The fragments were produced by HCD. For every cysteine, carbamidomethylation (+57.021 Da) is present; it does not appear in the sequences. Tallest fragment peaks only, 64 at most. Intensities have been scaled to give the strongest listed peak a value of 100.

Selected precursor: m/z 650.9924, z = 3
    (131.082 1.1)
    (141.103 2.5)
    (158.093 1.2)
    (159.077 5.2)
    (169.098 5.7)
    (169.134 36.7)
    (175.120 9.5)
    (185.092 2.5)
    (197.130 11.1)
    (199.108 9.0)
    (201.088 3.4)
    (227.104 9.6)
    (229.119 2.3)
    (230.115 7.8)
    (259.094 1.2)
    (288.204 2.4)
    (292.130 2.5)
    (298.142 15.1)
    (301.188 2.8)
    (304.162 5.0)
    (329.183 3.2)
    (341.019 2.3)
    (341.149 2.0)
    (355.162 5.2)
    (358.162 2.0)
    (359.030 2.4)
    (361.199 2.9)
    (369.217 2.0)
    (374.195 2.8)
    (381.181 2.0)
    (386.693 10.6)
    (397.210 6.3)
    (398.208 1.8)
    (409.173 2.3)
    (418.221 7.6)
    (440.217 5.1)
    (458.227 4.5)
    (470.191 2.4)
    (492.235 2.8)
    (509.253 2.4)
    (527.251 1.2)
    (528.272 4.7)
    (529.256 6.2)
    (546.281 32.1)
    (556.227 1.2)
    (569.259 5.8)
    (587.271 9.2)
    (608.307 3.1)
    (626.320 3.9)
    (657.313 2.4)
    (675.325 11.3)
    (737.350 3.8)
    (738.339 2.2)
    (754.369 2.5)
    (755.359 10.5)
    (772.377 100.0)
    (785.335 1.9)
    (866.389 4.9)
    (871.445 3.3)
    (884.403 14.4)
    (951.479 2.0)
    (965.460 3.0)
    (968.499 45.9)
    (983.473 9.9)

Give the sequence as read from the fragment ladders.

With m/z 650.9924 and charge 3+, the precursor has a neutral mass of 1949.955 Da.

y-ion series, C-terminus onward, starting at 19.018 (water plus a proton):
y1 175.120: +156.102 = R
y2 361.199: +186.079 = W
y3 418.221: +57.022 = G
y4 546.281: +128.060 = Q
y5 675.325: +129.044 = E
y6 772.377: +97.052 = P
y7 871.445: +99.068 = V
y8 968.499: +97.054 = P
Last y -> MH+ (whole peptide): 982.46 = a stretch of undetermined residues

Reading the b ions from the N-terminus, with a proton (1.007) as the start:
b2 159.077: +158.070 = perhaps A + S, or G + T (order unknown)
b3 230.115: +71.038 = A
b4 329.183: +99.068 = V
b5 458.227: +129.044 = E
b6 587.271: +129.044 = E
b8 755.359: +168.088 = perhaps A + P (order unknown)
b9 884.403: +129.044 = E
b10 983.473: +99.070 = V

These singly charged ions give only part of the sequence: (158.070 Da)AVEE(168.088 Da)EVPVPEQGWR.

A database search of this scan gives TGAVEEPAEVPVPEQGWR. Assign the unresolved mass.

158.070 = TG (calculated 158.069)
168.088 = PA (calculated 168.090)
Calculated mass 1949.948 Da; observed 1949.955 Da.

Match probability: 99%
Marked peaks: 131.082 [a2]; 141.103 [internal-PA-CO]; 158.093 [y1-NH3]; 159.077 [b2]; 169.098 [internal-PA]; 169.134 [internal-VP-CO]; 175.120 [y1]; 197.130 [internal-VP]; 199.108 [internal-EP-CO]; 201.088 [internal-AE]; 227.104 [internal-EP]; 229.119 [internal-VE]; 230.115 [b3]; 259.094 [internal-EE]; 298.142 [internal-EPA]; 301.188 [a4]; 329.183 [b4]; 355.162 [internal-PEQ]; 358.162 [internal-VEE]; 361.199 [y2]; 386.693 [y6++]; 397.210 [internal-PAEV]; 418.221 [y3]; 440.217 [b5-H2O]; 458.227 [b5]; 528.272 [y4-H2O]; 529.256 [y4-NH3]; 546.281 [y4]; 569.259 [b6-H2O]; 587.271 [b6]; 608.307 [internal-PVPEQG]; 657.313 [y5-H2O]; 675.325 [y5]; 737.350 [b8-H2O]; 754.369 [y6-H2O]; 755.359 [b8]; 772.377 [y6]; 866.389 [b9-H2O]; 871.445 [y7]; 884.403 [b9]; 951.479 [y8-NH3]; 965.460 [b10-H2O]; 968.499 [y8]; 983.473 [b10]